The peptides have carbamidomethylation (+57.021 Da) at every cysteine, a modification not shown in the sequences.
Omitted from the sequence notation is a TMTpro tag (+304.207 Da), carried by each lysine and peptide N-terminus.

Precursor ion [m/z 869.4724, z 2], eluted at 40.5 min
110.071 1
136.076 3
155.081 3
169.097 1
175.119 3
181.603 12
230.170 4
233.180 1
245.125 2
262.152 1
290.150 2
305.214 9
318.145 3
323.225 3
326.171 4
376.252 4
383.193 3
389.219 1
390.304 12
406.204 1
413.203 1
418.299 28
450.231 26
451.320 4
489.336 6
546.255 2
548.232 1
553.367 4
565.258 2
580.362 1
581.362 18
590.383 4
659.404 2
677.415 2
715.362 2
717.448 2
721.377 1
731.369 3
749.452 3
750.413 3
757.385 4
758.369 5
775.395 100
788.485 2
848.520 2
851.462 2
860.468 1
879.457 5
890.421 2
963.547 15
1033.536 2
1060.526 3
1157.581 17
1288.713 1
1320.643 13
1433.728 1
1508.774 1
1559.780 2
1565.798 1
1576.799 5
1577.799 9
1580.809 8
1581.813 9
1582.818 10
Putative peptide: IYPAVDPLDSTSR (0.99)
Modified residues: only the fixed ones; Error: +1.9 ppm; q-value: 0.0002; Protein: ATP synthase F(1) complex catalytic subunit beta, mitochondrial (Atp5f1b, P56480); Measured neutral mass: 1736.930 Da; Order not fixed by the main ion series: P7-L8, S10-T11
Peak labels: 136.076 is imm(Y), 169.097 is internal PA, 175.119 is y1, 245.125 is y2-NH3, 262.152 is y2, 305.214 is cleaved tag, 326.171 is internal DPL, 383.193 is internal PAVD, 390.304 is a1, 413.203 is internal PLDS, 418.299 is b1, 450.231 is y4, 548.232 is y5-NH3, 553.367 is a2, 565.258 is y5, 581.362 is b2, 749.452 is b4, 757.385 is y7-H2O, 758.369 is y7-NH3, 775.395 is y7, 848.520 is b5, 860.468 is prec-H2O++, 890.421 is y8, 963.547 is b6, 1060.526 is y10, 1157.581 is y11, 1288.713 is b9, 1320.643 is y12

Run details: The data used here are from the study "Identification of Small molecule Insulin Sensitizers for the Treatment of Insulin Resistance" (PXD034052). Taxonomy: Mus musculus. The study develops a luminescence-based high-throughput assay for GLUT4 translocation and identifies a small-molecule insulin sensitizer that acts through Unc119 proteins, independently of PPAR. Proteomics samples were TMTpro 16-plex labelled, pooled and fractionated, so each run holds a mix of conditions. Recorded for this sample: multiplex: pooled TMTpro-16plex channels of mixed experimental conditions. The protease used was trypsin. Spectra from Orbitrap Eclipse, fragmentation method HCD.